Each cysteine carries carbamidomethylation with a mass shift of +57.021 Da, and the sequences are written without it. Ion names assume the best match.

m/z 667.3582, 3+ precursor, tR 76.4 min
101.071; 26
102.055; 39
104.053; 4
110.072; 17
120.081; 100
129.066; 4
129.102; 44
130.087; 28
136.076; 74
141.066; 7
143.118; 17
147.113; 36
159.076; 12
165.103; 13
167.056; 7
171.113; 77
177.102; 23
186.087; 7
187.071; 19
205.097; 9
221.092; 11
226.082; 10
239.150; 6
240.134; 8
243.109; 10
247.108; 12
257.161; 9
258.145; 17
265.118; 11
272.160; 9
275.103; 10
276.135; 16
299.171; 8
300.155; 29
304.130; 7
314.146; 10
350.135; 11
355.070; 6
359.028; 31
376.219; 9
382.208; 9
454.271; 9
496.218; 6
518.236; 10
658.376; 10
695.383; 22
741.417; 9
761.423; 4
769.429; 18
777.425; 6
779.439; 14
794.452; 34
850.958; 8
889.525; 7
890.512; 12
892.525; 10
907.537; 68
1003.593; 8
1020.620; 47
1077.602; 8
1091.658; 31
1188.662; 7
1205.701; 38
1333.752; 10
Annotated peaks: 147.113 is y1 +K, 376.219 is y3 +TQ, 695.383 is y5 +RY, 794.452 is y6 +V, 907.537 is y7 +L, 454.271 is y7++, 1020.620 is y8 +I, 1091.658 is y9 +A, 1205.701 is y10 +N, 1333.752 is y11 +Q, 769.429 is y13++ +GF, 850.958 is y14++ +Y, 171.113 is b2 +LG, 300.155 is b3 +E, 129.102 is y1-H2O, 130.087 is y1-NH3, 257.161 is y2-H2O, 258.145 is y2-NH3, 777.425 is y6-NH3, 889.525 is y7-H2O, 890.512 is y7-NH3, 1003.593 is y8-NH3, 658.376 is y11-H2O++, 143.118 is a2, 272.160 is a3, 159.076 is int. GE-CO, 177.102 is int. GF-CO, 186.087 is int. NA, 187.071 is int. GE, 205.097 is int. GF, 221.092 is int. YG, 243.109 is int. QN, 247.108 is int. YT-H2O, 265.118 is int. YT, 276.135 is int. FQ, 299.171 is int. NAI, 314.146 is int. QNA, 350.135 is int. GEY, 496.218 is int. YGFQ, 101.071 is Imm-Q, 102.055 is Imm-E, 120.081 is Imm-F, 136.076 is Imm-Y
Possible peptides: {"LGEYGFQNAILVRYTQK": "high"}
Bonds covered: 12 of 16; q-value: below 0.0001; Source protein: Albumin (Alb, P07724); Organism: Mus musculus; Neutral mass: 1999.053 Da

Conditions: Taxonomy: Mus musculus. Recorded for this sample: fraction: SAX fraction pH 3. The sample was digested using trypsin. Peptide fragmentation: HCD.